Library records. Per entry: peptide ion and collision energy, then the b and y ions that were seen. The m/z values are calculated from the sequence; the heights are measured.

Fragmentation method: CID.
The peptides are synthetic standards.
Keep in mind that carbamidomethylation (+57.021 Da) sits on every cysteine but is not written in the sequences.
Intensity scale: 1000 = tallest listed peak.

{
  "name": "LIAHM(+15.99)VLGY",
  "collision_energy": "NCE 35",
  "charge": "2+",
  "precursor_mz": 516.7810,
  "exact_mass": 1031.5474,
  "peaks": [[182.081, 192, "y1"], [227.175, 32, "b2"], [239.103, 517, "y2"], [291.657, 1, "b5^2+"], [298.213, 4, "b3"], [341.191, 17, "b6^2+"], [352.187, 143, "y3"], [368.178, 3, "y6^2+"], [397.733, 42, "b7^2+"], [403.697, 8, "y7^2+"], [426.244, 58, "b8^2+"], [435.271, 15, "b4"], [451.255, 48, "y4"], [460.239, 7, "y8^2+"], [582.307, 20, "b5"], [598.291, 13, "y5"], [681.375, 304, "b6"], [735.349, 14, "y6"], [794.459, 1000, "b7"], [806.387, 137, "y7"], [851.481, 300, "b8"], [919.471, 5, "y8"]]
}

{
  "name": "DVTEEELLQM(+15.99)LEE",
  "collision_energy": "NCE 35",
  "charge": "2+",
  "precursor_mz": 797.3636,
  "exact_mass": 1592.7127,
  "peaks": [[277.103, 94, "y2"], [316.150, 40, "b3"], [390.187, 172, "y3"], [445.193, 57, "b4"], [537.222, 324, "y4"], [574.235, 147, "b5"], [665.281, 746, "y5"], [703.278, 420, "b6"], [778.365, 539, "y6"], [816.362, 428, "b7"], [891.449, 388, "y7"], [929.446, 1000, "b8"], [1020.492, 175, "y8"], [1057.505, 371, "b9"], [1149.534, 135, "y9"], [1204.540, 307, "b10"], [1278.577, 61, "y10"], [1317.624, 370, "b11"], [1379.625, 6, "y11"], [1446.667, 184, "b12"], [1478.693, 1, "y12"]]
}

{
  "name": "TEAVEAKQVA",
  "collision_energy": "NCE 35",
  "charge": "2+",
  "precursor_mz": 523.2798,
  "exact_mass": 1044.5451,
  "peaks": [[189.123, 53, "y2"], [231.098, 163, "b2"], [302.135, 136, "b3"], [317.182, 20, "y3"], [323.182, 1, "y6^2+"], [365.193, 5, "b7^2+"], [401.203, 158, "b4"], [408.235, 11, "y8^2+"], [429.222, 204, "b8^2+"], [445.277, 96, "y4"], [472.756, 6, "y9^2+"], [478.756, 1000, "b9^2+"], [516.314, 121, "y5"], [530.246, 27, "b5"], [601.283, 119, "b6"], [645.357, 283, "y6"], [729.378, 67, "b7"], [744.425, 91, "y7"], [815.462, 244, "y8"], [857.436, 365, "b8"], [944.505, 1, "y9"], [956.505, 30, "b9"]]
}

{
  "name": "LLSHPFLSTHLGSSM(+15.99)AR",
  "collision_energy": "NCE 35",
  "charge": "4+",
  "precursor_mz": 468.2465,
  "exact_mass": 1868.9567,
  "peaks": [[175.119, 77, "y1"], [197.099, 37, "y3^2+"], [226.137, 38, "b4^2+"], [227.175, 304, "b2"], [246.156, 34, "y2"], [284.131, 15, "y5^2+"], [292.145, 15, "y8^3+"], [314.207, 14, "b3"], [325.827, 30, "y9^3+"], [348.197, 99, "b6^2+"], [369.184, 175, "y7^2+"], [378.542, 83, "b10^3+"], [393.191, 42, "y3"], [416.236, 85, "b11^3+"], [435.243, 53, "b12^3+"], [437.714, 101, "y8^2+"], [441.556, 114, "y12^3+"], [448.255, 439, "b8^2+"], [451.266, 518, "b4"], [473.906, 83, "y13^3+"], [480.223, 17, "y4"], [488.237, 58, "y9^2+"], [519.593, 117, "y14^3+"], [531.753, 211, "y10^2+"], [567.255, 191, "y5"], [567.309, 191, "b10^2+"], [588.296, 294, "y11^2+"], [624.277, 308, "y6"], [652.362, 20, "b12^2+"], [661.830, 78, "y12^2+"], [695.388, 26, "b6"], [695.878, 26, "b13^2+"], [710.356, 1000, "y13^2+"], [737.361, 91, "y7"], [739.394, 16, "b14^2+"], [778.886, 21, "y14^2+"], [808.472, 3, "b7"], [822.402, 65, "y15^2+"], [848.430, 2, "b16^2+"], [874.420, 8, "y8"], [878.944, 3, "y16^2+"], [895.504, 2, "b8"], [996.551, 9, "b9"]]
}

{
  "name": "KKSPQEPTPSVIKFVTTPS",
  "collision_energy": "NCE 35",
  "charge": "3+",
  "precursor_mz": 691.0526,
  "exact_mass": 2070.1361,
  "peaks": [[203.103, 49, "y2"], [221.145, 1, "b4^2+"], [257.197, 4, "b2"], [285.174, 1, "b5^2+"], [304.150, 18, "y3"], [344.229, 2, "b3"], [349.695, 2, "b6^2+"], [398.222, 4, "b7^2+"], [405.198, 5, "y4"], [448.745, 32, "b8^2+"], [496.295, 1, "y9^2+"], [497.272, 8, "b9^2+"], [504.266, 7, "y5"], [540.788, 15, "b10^2+"], [569.341, 14, "b5"], [588.337, 97, "y11^2+"], [590.322, 31, "b11^2+"], [638.861, 38, "y12^2+"], [646.864, 61, "b12^2+"], [651.335, 23, "y6"], [698.383, 15, "b6"], [710.912, 23, "b13^2+"], [779.430, 24, "y7"], [784.446, 10, "b14^2+"], [795.436, 4, "b7"], [815.938, 5, "y15^2+"], [833.980, 102, "b15^2+"], [864.464, 18, "y16^2+"], [884.504, 102, "b16^2+"], [892.514, 39, "y8"], [896.484, 69, "b8"], [907.980, 22, "y17^2+"], [935.028, 1000, "b17^2+"], [972.028, 65, "y18^2+"], [983.554, 7, "b18^2+"], [991.582, 12, "y9"], [993.536, 3, "b9"], [1078.614, 9, "y10"], [1080.568, 2, "b10"], [1175.667, 24, "y11"], [1179.637, 3, "b11"], [1276.715, 1, "y12"], [1292.721, 1, "b12"], [1373.767, 1, "y13"]]
}